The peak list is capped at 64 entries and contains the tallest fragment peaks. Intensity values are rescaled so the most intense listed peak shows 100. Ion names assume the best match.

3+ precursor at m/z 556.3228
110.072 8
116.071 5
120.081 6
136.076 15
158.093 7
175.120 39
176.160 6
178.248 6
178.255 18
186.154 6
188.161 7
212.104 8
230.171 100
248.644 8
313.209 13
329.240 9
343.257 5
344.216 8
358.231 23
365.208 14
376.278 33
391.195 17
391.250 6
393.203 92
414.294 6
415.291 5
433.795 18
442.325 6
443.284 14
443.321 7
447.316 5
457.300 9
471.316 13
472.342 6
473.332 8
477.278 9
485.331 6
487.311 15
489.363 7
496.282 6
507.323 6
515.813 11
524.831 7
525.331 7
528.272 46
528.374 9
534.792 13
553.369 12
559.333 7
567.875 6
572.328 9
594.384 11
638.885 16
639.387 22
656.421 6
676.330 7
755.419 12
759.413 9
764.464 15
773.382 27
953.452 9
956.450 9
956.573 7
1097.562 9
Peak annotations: 158.09 [y1-NH3], 175.12 [y1], 230.17 [cleaved tag], 391.20 [y3], 391.25 [b5++], 414.29 [b2], 487.31 [b7-H2O++], 524.83 [b8++], 525.33 [b8++ M+1], 553.37 [b3-NH3], 638.89 [b10++], 639.39 [b10++ M+1], 676.33 [y6], 764.46 [b5-NH3], 773.38 [y7], 1097.56 [y10]
Best hit: [TMT6plex]-ALRPNIPGIDSER
Probability correct: 0.99
Close rivals: none
Modifications: a TMT 6/10/11-plex tag on the N-terminus | Calculated monoisotopic mass: 1665.9365 Da | Error: +6.0 ppm | Matched intensity: 35% | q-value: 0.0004 | From protein: FAD-dependent pyridine nucleotide-disulphide oxidoreductase (Dhaf_1505, B8FP32) | Protein positions: 117-129 | Observed mass: 1665.947 Da

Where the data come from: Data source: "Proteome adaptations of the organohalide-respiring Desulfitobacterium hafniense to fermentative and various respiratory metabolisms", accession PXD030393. This one is from Desulfitobacterium hafniense DCB-2. Conditions of this sample: strain: DCB-2; material: cells; extract: OFF-Gel peptide fraction; fraction: 07. Digested with trypsin. Instrument: Orbitrap Fusion Lumos; fragmentation: HCD.